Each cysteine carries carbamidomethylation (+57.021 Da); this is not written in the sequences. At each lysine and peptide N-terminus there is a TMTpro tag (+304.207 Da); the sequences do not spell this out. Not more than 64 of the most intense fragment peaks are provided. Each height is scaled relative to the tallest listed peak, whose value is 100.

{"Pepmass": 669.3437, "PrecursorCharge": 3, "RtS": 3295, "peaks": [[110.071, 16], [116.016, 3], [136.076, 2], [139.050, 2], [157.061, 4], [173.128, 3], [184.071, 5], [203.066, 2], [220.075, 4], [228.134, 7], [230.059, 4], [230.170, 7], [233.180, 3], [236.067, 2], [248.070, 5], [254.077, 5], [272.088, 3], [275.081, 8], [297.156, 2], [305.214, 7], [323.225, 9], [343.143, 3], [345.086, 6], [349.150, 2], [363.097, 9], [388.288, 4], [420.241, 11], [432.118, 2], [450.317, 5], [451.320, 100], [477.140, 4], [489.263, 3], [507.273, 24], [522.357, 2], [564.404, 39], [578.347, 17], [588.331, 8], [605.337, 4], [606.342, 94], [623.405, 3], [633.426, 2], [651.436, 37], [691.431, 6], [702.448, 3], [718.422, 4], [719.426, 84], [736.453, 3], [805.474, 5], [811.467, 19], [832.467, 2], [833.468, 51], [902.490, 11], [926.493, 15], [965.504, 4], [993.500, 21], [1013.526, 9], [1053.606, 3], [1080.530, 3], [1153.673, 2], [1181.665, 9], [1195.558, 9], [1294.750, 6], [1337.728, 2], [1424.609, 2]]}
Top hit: DSVLNCSDCSIK
Match probability: 0.99
Close rivals: none close
Modifications: only the fixed ones; Chemical formula: C70[13C]14H142N18[15N]4O29S2; Monoisotopic mass: 2005.0106 Da; Matched intensity: 82%; Cleavages seen: 11 of 11; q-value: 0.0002; Source protein: Tudor domain-containing protein 7 (Tdrd7, Q9R1R4); Protein positions: 808-819; Neutral mass: 2005.009 Da; Residues whose order the peaks leave open: none
Peaks accounted for: {"451.32": "y1", "564.40": "y2", "651.44": "y3", "811.47": "y4", "926.49": "y5", "1013.53": "y6", "420.24": "b1", "507.27": "b2", "606.34": "b3", "719.43": "b4", "833.47": "b5", "993.50": "b6", "1080.53": "b7", "1195.56": "b8", "633.43": "y3-H2O", "489.26": "b2-H2O", "588.33": "b3-H2O", "1424.61": "b10-H2O", "578.35": "a3", "691.43": "a4", "805.47": "a5", "965.50": "a6", "203.07": "SD internal", "220.08": "CS-CO internal", "228.13": "LN internal", "230.06": "CS-H2O internal", "248.07": "CS internal", "275.08": "NC internal", "345.09": "CSD-H2O internal", "363.10": "CSD internal", "477.14": "NCSD internal", "305.21": "tag ion"}

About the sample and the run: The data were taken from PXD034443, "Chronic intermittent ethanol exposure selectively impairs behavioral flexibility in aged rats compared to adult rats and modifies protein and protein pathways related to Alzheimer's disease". Sample: Rattus norvegicus. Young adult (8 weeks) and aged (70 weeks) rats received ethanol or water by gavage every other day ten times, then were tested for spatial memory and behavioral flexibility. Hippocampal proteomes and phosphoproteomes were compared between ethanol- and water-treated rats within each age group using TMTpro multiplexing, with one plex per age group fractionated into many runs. For digestion, trypsin was used. MS instrument: Q Exactive HF.